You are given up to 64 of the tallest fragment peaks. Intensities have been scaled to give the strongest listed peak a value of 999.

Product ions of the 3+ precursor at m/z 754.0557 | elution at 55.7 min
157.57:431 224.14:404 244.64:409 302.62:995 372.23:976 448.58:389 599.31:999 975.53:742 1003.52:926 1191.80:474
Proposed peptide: WRYPSLSLHGIEGAYSAPGAK (low)
Neutral mass: 2259.145 Da
Assignments:
157.57 431 unknown
224.14 404 unknown
244.64 409 unknown
302.62 995 unknown
372.23 976 y4
448.58 389 unknown
599.31 999 b10 2+
975.53 742 unknown
1003.52 926 b8
1191.80 474 unknown

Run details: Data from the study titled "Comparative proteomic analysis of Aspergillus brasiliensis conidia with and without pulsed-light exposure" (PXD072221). Species of origin: Aspergillus brasiliensis CBS 101740. Protease used: trypsin. Instrument for these spectra: Q Exactive HF.